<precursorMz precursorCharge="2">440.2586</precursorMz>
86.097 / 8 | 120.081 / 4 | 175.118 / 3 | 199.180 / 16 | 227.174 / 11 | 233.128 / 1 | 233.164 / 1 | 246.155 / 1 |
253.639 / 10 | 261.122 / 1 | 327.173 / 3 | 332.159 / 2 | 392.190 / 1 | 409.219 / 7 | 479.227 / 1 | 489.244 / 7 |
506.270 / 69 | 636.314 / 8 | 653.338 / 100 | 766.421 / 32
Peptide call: ILFIMSR (prob. 0.90); else LLPAFYR (prob. 0.10)
Another sequence also explains some of the peaks.
Error: -2.4 ppm; Cleavages seen: 4 of 6; Measured neutral mass: 878.503 Da; Peptide ends: one end was not made by the enzyme
Explained peaks for the first candidate: 653.34 y5, 506.27 y4, 766.42 y6, 199.18 a2, 227.17 b2, 253.64 y4²⁺, 636.31 y5-NH3, 86.10 immonium L/I, 489.24 y4-NH3, 120.08 immonium F, 327.17 y5²⁺, 175.12 y1, 332.16 int IMS, 479.23 int FIMS

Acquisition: The sample analysed here came from Solanum tuberosum. GST-StBPA incubated with MBP-StBAK1 kinase domain (30°C, 40 min); FASP digestion with DTT/IAM and trypsin; nanoAcquity nanoLC on a C18 column with a 65 min gradient; Q Exactive, data-dependent top-10 MS/MS. The digestion used trypsin. The data come from Q Exactive.